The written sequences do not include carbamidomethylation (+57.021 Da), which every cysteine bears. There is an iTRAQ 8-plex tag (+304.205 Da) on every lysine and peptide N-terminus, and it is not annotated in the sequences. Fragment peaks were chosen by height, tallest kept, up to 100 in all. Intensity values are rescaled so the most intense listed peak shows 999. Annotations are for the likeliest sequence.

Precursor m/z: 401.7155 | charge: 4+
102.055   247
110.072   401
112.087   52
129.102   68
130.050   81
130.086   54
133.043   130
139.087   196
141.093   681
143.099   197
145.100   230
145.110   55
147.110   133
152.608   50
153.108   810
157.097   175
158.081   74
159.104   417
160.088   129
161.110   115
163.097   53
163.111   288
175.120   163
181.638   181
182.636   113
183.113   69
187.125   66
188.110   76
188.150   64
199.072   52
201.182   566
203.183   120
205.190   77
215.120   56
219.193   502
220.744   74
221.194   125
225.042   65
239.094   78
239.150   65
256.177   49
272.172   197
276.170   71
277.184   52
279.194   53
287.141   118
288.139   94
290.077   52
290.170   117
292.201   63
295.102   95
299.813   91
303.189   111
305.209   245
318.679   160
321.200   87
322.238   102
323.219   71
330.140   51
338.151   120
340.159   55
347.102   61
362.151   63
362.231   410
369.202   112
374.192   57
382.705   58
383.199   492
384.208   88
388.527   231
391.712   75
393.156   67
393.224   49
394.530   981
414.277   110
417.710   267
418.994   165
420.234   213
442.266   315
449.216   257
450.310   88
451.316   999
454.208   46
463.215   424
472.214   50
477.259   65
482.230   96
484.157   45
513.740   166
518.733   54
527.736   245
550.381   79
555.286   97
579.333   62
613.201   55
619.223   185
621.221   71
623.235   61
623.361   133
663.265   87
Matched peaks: 102.055 [imm E], 110.072 [imm H], 133.043 [imm C(cam)], 290.170 [b2++], 318.679 [b3++], 347.102 [int. GEC], 374.192 [b4-H2O++], 383.199 [b4++], 414.277 [a1], 420.234 [y4++], 442.266 [b1], 451.316 [y1], 454.208 [b5-H2O++], 463.215 [b5++], 484.157 [int. HGEC], 518.733 [b6-H2O++], 527.736 [b6++], 550.381 [y2], 579.333 [b2]
Match: HHGECEVK
Probability correct: 99%
Modifications: only the fixed ones
Chemical formula: C54[13C]14H110N20[15N]2O20S
Precursor mass error: -4.3 ppm
Explained intensity: 26%
Backbone bonds with an ion: 7 of 7
Species: Penaeus vannamei
Precursor neutral mass: 1602.833 Da
Residues whose order the peaks leave open: none

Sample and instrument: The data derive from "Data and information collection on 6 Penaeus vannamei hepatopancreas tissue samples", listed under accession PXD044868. Source organism: Penaeus vannamei. Conditions of this sample: material: hepatopancreas; treatment: white spot syndrome virus infection; time: 12 h post infection. Protease used: trypsin. The instrument in this experiment was Q Exactive HF.